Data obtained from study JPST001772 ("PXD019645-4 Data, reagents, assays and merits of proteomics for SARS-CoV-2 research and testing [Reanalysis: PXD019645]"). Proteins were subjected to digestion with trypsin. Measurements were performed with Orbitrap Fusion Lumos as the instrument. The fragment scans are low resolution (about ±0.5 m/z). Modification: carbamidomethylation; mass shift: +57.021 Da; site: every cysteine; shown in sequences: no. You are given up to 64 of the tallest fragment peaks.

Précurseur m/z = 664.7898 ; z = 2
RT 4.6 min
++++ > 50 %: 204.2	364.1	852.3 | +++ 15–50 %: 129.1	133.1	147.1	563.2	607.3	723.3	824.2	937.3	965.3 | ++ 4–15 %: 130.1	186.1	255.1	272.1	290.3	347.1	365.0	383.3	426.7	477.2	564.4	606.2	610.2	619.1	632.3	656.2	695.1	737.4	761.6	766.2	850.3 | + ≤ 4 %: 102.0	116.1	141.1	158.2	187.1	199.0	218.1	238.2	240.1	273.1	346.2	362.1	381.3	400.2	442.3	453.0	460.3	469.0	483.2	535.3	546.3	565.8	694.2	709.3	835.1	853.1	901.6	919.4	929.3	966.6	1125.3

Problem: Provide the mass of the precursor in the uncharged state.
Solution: It is 1327.565 Da, since (m/z − 1.00728) × 2 gives that value.

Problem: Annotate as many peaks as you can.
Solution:
- y1 +K, 147.1
- y2 +G, 204.2
- y3 +C, 364.1
- y4 +L, 477.2
- y5 +E, 606.2
- y6 +C, 766.2
- y9^2+ +RQY, 607.3
- b2 +DR, 272.1
- b3 +Q, 400.2
- b4 +Y, 563.2
- b5 +C, 723.3
- b6 +E, 852.3
- b7 +L, 965.3
- b8 +C, 1125.3
- y1-H2O, 129.1
- y2-H2O, 186.1
- y3-H2O, 346.2
- y3-NH3, 347.1
- b2-NH3, 255.1
- b3-NH3, 383.3
- b4-NH3, 546.3
- a4, 535.3
- y3 13C, 365.0
- b4 13C, 564.4
- b6 13C, 853.1

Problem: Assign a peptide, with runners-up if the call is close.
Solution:
  DRQYCELCGK, 99%

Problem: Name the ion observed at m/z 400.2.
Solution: You are looking at b3 at m/z 400.2, which corresponds to the first 3 residues (DRQ), charge 1+.

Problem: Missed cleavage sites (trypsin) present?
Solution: 1, namely after R2.